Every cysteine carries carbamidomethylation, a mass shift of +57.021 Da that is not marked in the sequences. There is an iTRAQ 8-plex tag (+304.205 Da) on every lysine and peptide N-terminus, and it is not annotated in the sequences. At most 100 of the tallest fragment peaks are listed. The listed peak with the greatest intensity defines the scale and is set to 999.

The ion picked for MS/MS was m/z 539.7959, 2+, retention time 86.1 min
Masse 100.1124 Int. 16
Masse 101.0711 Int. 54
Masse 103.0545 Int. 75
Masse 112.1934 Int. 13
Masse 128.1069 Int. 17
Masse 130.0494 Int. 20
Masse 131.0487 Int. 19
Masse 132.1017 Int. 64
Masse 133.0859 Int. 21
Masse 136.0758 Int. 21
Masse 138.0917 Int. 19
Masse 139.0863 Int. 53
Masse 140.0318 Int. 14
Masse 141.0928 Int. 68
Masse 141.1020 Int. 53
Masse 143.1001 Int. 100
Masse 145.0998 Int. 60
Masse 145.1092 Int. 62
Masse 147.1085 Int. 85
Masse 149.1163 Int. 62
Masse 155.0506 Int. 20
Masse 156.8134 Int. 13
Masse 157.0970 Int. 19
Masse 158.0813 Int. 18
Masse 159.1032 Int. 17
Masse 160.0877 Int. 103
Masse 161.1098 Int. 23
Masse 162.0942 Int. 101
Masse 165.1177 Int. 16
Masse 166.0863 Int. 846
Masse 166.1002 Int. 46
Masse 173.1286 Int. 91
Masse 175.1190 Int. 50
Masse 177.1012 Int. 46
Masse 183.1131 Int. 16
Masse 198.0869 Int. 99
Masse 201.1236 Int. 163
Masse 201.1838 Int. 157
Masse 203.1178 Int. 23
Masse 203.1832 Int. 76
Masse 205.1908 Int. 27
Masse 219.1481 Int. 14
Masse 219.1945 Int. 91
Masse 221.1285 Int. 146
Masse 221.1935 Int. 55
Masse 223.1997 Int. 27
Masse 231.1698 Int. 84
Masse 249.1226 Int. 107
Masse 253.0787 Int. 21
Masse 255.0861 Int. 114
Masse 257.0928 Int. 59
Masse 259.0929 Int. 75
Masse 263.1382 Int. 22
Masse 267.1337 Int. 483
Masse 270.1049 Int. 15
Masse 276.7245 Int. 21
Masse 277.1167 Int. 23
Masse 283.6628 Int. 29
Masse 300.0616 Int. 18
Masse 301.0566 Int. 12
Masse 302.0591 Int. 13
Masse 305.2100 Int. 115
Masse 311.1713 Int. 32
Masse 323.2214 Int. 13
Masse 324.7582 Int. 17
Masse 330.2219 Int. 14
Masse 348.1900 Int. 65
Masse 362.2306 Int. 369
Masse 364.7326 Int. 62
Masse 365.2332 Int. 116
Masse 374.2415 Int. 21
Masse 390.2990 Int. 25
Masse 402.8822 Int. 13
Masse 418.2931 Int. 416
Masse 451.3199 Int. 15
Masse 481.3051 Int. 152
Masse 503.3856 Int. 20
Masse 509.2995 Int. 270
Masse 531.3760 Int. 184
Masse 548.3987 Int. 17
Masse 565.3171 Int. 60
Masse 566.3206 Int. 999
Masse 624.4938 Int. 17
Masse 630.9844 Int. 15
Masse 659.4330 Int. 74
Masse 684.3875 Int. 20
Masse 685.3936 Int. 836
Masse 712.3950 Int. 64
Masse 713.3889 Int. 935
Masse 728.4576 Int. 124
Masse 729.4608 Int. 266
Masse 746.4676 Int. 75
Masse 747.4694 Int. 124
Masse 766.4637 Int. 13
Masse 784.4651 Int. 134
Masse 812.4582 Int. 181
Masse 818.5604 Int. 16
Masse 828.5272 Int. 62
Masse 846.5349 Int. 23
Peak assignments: 166.0863 -> y1 +F | 267.1337 -> y2 +T | 362.2306 -> b1 +G | 509.2995 -> b2 +F | 566.3206 -> b3 +G | 713.3889 -> b4 +F | 812.4582 -> b5 +V | 249.1226 -> y2-H2O | 348.1900 -> y3-H2O | 481.3051 -> a2 | 685.3936 -> a4 | 784.4651 -> a5 | 173.1286 -> internal VT-CO | 183.1131 -> internal VT-H2O | 201.1236 -> internal VT | 305.2100 -> cleaved tag
Best hit: GFGFVTF
Conf.: firm, 98%
Modified residues: only the fixed ones
Intensity explained: 56%
Backbone bonds with an ion: 6 of 6
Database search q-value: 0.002
Neutral mass: 1077.577 Da
Residues whose order the peaks leave open: none

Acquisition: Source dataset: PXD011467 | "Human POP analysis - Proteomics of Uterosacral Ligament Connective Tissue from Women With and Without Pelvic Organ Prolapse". The sample analysed here came from Homo sapiens. Sample conditions: material: uterosacral ligament connective tissue. Cleavage enzyme: trypsin. Source instrument: Q Exactive.